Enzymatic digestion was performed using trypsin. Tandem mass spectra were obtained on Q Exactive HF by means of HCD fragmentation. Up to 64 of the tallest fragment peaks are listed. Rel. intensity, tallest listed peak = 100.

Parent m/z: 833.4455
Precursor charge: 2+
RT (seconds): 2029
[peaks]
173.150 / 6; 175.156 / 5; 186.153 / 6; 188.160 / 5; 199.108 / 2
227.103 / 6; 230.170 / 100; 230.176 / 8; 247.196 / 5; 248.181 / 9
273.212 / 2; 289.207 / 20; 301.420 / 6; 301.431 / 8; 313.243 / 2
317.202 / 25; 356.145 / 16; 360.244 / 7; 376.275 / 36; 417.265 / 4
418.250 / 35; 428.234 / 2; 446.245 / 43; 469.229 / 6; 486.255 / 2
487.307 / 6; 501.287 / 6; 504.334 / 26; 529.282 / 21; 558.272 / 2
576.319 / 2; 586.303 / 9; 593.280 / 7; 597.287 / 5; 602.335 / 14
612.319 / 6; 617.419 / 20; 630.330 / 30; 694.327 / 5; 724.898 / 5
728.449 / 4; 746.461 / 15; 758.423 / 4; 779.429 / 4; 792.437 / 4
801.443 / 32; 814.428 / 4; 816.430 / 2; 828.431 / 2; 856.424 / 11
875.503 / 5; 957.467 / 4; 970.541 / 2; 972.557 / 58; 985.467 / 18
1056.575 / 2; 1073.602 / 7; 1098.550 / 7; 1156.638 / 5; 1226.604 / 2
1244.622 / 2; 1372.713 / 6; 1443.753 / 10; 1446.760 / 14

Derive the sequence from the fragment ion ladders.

A neutral mass of 1664.876 Da follows from the precursor at m/z 833.4455 with charge 2+.

y series read C-terminus first; origin at water plus a proton (19.018):
y1 376.275: +357.257 = K(+229.16)
y2 504.334: +128.059 = Q
y3 617.419: +113.085 = L/I
y4 746.461: +129.042 = E
y5 875.503: +129.042 = E
y6 972.557: +97.054 = P
y7 1073.602: +101.045 = T
Difference between MH+ and the last y ion: 592.28 = residues not identified by this step

The b series goes from the N-terminus, and its starting value is a proton (1.007):
b1 317.202: +316.195 = S with the terminal +229.16
b2 446.245: +129.043 = E
b3 593.280: +147.035 = M(+15.99)
b4 694.327: +101.047 = T

matched_peptide = (+229.16)-SEM(+15.99)TPEELQK(+229.16); calculated_mass = 1664.870 Da. The steps do not tell L from I, so the letters chosen there are not shown by the ladders.

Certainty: 99%
Assignments: 376.275 = y1, 504.334 = y2, 617.419 = y3, 746.461 = y4, 875.503 = y5, 972.557 = y6, 1073.602 = y7, 317.202 = b1, 446.245 = b2, 593.280 = b3, 694.327 = b4, 487.307 = y2-NH3, 728.449 = y4-H2O, 1056.575 = y7-NH3, 1156.638 = y8-CH4SO, 428.234 = b2-H2O, 529.282 = b3-CH4SO, 630.330 = b4-CH4SO, 856.424 = b6-CH4SO, 985.467 = b7-CH4SO, 1098.550 = b8-CH4SO, 1226.604 = b9-CH4SO, 289.207 = a1, 418.250 = a2, 801.443 = precursor-CH4SO++, 199.108 = int TP, 227.103 = int PE, 356.145 = int PEE, 469.229 = int PEEL, 597.287 = int PEELQ, 230.170 = cleaved tag